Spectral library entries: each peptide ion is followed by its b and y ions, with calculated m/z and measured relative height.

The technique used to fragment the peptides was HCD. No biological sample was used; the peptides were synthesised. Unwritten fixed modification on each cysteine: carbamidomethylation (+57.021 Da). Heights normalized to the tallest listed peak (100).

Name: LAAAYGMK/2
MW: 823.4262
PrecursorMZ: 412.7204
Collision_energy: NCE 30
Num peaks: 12
147.113 8 y1
185.128 39 b2
256.166 5 b3
278.153 10 y2
320.660 1 y6^2
327.203 1 b4
335.175 26 y3
356.178 1 y7^2
498.238 28 y4
569.275 23 y5
640.312 100 y6
711.349 71 y7

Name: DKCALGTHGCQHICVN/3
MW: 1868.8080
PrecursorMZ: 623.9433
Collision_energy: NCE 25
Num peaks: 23
133.061 29 y1
232.129 18 y2
244.129 26 b2
392.160 30 y3
404.160 15 b3
442.208 11 b8^2
470.719 5 b9^2
475.197 5 b4
494.210 2 y8^2
505.244 5 y4
562.740 5 y9^2
588.281 10 b5
613.264 2 y10^2
641.774 15 y11^2
683.293 41 b12^2
698.316 22 y12^2
733.835 31 y13^2
739.835 46 b13^2
746.350 5 b7
813.850 100 y14^2
819.850 45 b14^2
869.385 25 b15^2
987.414 10 y8

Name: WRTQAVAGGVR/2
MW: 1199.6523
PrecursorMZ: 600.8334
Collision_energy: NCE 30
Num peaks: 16
175.119 74 y1
343.188 23 b2
388.230 5 y4
444.235 5 b3
459.267 22 y5
507.794 19 y10^2
558.336 14 y6
572.294 23 b4
629.373 19 y7
742.399 20 b6
757.432 17 y8
813.437 17 b7
858.479 100 y9
870.458 7 b8
927.480 28 b9
1026.548 41 b10

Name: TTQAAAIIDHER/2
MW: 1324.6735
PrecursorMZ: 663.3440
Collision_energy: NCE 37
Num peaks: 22
175.119 19 y1
203.103 11 b2
304.162 7 y2
331.161 11 b3
391.711 3 y6^2
402.198 11 b4
427.230 2 y7^2
441.220 100 y3
462.749 1 y8^2
473.235 3 b5
498.267 1 y9^2
544.273 4 b6
556.247 22 y4
562.296 1 y10^2
612.820 1 y11^2
657.357 1 b7
669.331 40 y5
782.416 35 y6
853.453 48 y7
924.490 51 y8
995.527 44 y9
1123.585 12 y10

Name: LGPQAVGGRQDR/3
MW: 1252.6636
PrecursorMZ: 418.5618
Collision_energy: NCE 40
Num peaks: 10
171.113 21 b2
175.119 100 y1
290.146 5 y2
344.678 24 y6^2
394.212 32 y7^2
418.204 12 y3
429.731 84 y8^2
493.760 93 y9^2
542.286 31 y10^2
570.797 64 y11^2

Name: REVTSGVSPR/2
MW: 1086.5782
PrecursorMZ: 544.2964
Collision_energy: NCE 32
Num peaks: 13
175.119 43 y1
272.172 22 y2
286.151 14 b2
359.204 10 y3
385.219 6 b3
602.326 15 y6
630.321 17 b6
703.373 34 y7
729.389 55 b7
802.442 38 y8
816.421 100 b8
913.474 16 b9
931.484 90 y9